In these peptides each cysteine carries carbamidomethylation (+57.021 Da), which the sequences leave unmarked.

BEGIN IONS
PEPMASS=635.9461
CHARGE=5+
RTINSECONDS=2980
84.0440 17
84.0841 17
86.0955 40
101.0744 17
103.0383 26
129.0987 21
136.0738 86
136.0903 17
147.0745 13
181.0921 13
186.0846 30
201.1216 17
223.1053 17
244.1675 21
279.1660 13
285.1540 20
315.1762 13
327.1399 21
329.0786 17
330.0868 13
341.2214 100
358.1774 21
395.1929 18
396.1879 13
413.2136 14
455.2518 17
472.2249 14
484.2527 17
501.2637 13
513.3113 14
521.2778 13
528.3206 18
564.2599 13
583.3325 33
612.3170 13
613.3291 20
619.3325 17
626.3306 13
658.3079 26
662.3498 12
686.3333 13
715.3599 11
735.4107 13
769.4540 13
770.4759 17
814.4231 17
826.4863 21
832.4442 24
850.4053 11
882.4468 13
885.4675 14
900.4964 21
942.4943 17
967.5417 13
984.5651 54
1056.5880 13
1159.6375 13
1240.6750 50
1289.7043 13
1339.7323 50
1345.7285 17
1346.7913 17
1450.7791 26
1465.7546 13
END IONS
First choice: VVKGEQNAWYLGISYQVGQASQSVKNPPK
Conf.: 90%
PTMs: none | Elemental formula: C143H223N39O43 | Calculated monoisotopic mass: 3174.6462 Da | Precursor error: +15.1 ppm | Intensity explained: 39% | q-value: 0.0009
Fragment ions: imm(E-H2O) at 84.0440, imm(L/I) at 86.0955, imm(Y) at 136.0738, y2 at 244.1675, y3 at 341.2214, b5 at 513.3113, y11-H2O^2+ at 583.3325, y12-NH3^2+ at 612.3170, y7 at 769.4540, y9-NH3 at 967.5417, y9 at 984.5651, y12 at 1240.6750, y13 at 1339.7323, y14-NH3 at 1450.7791

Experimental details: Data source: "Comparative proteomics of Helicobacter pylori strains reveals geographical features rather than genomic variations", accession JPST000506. Conditions of this sample: organism: Helicobacter pylori. Protease: trypsin.